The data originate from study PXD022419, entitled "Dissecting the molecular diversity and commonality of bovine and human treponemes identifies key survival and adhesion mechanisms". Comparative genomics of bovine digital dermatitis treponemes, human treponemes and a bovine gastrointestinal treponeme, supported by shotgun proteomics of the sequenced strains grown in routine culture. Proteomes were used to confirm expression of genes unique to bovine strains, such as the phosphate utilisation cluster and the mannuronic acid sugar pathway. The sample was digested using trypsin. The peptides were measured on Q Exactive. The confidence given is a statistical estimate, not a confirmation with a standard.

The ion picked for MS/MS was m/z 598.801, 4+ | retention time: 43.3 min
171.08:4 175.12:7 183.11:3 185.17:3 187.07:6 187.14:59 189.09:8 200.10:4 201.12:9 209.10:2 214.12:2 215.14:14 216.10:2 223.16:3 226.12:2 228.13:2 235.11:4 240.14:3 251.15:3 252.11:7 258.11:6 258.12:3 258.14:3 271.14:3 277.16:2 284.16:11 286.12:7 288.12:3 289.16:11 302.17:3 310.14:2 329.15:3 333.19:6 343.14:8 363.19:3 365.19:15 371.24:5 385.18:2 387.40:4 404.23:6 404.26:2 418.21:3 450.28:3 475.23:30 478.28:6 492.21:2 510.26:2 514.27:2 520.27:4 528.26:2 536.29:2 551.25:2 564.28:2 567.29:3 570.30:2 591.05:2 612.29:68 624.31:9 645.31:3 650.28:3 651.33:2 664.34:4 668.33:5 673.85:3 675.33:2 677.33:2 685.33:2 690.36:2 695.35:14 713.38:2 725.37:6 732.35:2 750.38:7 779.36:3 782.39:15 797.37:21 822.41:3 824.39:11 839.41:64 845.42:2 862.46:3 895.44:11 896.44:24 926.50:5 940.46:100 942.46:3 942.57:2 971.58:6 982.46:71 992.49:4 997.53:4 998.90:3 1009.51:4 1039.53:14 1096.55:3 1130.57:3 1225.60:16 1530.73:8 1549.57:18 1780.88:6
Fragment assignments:
m/z 175.12: y1
m/z 289.16: y2
m/z 418.21: y3
m/z 475.23: y4
m/z 612.29: y5
m/z 725.37: y6
m/z 363.19: y6^2
m/z 782.39: y7
m/z 839.41: y8
m/z 940.46: y9
m/z 1039.53: y10
m/z 520.27: y10^2
m/z 1225.60: y12
m/z 1530.73: y15
m/z 822.41: y16^2
m/z 286.12: b3
m/z 385.18: b4
m/z 862.46: b8
m/z 1096.55: b10
m/z 677.33: b13^2
m/z 1780.88: b18
m/z 675.33: y14-18^2
m/z 1130.57: y22-18^2
m/z 732.35: b7-17
m/z 845.42: b8-17
m/z 668.33: b13-18^2
m/z 258.12: a3
m/z 183.11: int. VT-18
m/z 187.07: int. GE
m/z 200.10: int. AAG
m/z 201.12: int. VT
m/z 214.12: int. NV
m/z 216.10: int. TGG
m/z 223.16: int. HL-28
m/z 228.13: int. IN
m/z 235.11: int. YA
m/z 240.14: int. VTG-18
m/z 251.15: int. HL
m/z 252.11: int. NH
m/z 258.11: int. AGE
m/z 258.14: int. VTG
m/z 271.14: int. GNV
m/z 277.16: int. LY
m/z 329.15: int. AAGE
m/z 365.19: int. INH
m/z 478.28: int. INHL
m/z 528.26: int. NHLY
Best match: NGNVINHLYAAGEVTGGIHGENR (high, 99%)
PTMs: none | Chemical formula: C101H158N34O34 | Calculated monoisotopic mass: 2391.1680 Da | Bonds covered: 16 of 22 | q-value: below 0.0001 | Protein: Urocanate reductase (FUT82_04145, A0A0B7GRK1) | Neutral mass: 2391.175 Da